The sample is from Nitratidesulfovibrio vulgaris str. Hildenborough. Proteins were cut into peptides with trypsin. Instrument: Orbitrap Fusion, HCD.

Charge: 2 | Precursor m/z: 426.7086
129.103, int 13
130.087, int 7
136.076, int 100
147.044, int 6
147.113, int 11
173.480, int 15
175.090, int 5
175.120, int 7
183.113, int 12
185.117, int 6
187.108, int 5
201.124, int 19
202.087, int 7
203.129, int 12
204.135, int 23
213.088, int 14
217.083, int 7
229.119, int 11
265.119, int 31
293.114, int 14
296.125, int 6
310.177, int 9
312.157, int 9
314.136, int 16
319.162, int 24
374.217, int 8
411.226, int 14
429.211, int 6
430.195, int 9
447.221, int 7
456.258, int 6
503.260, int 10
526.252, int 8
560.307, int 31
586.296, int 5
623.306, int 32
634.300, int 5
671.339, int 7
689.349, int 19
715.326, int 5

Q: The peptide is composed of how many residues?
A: It has 7 residues.

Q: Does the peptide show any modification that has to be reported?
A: Negative.

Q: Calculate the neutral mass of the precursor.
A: Applying (m/z − 1.00728) × 2 yields 851.403 Da.

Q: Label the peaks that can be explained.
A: {"147.113": "y1", "204.135": "y2", "319.162": "y3", "447.221": "y4", "560.307": "y5", "689.349": "y6", "293.114": "b2", "129.103": "y1-H2O", "130.087": "y1-NH3", "187.108": "y2-NH3", "429.211": "y4-H2O", "430.195": "y4-NH3", "671.339": "y6-H2O", "265.119": "a2", "136.076": "immonium Y"}

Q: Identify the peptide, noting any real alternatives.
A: YELQDGK
P(correct): 99%